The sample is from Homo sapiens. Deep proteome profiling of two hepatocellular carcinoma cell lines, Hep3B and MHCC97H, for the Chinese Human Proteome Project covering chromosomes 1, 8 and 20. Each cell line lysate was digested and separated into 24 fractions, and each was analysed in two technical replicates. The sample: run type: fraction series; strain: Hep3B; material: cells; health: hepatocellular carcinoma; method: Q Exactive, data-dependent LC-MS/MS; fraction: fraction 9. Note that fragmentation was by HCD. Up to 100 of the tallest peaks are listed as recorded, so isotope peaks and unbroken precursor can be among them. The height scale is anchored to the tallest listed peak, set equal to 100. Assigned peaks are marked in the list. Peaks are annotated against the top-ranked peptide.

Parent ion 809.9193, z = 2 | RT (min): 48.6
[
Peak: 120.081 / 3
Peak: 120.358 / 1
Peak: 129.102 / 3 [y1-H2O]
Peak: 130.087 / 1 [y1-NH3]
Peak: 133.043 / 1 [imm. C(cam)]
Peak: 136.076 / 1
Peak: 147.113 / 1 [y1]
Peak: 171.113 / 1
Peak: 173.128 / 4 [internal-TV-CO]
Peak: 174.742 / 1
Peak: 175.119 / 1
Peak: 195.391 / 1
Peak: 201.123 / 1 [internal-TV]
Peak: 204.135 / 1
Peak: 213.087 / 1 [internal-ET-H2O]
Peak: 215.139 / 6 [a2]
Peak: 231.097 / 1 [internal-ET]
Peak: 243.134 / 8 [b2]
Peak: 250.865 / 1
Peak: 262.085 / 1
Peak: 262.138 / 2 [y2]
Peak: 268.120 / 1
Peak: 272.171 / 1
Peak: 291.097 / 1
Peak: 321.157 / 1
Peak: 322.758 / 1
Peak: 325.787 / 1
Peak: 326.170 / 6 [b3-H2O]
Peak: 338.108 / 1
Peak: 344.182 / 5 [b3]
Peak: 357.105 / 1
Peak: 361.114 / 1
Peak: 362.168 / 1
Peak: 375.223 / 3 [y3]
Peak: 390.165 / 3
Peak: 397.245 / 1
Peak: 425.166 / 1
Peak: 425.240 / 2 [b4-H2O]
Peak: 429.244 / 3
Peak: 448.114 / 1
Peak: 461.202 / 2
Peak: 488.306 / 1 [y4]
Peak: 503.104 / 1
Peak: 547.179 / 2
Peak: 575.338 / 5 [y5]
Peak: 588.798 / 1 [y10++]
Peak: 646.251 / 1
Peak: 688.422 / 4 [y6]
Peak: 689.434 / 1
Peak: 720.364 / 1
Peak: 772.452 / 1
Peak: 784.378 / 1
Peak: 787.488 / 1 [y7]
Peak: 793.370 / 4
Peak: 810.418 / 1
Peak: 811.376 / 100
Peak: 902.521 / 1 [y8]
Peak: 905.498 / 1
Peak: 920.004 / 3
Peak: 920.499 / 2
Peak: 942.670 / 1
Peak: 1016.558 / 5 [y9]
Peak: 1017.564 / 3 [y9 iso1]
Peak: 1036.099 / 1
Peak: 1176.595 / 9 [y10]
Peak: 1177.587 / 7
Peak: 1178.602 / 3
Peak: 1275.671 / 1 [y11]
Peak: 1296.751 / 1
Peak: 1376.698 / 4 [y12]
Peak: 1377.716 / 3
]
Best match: LETVC(cam)NDVLSLLDK (near certain, 99%)
Molecular formula: C69H119N17O25S; Precursor error: -2.7 ppm; Matched intensity: 32%; Observed mass: 1617.824 Da; Stretches of unproven order: L1-E2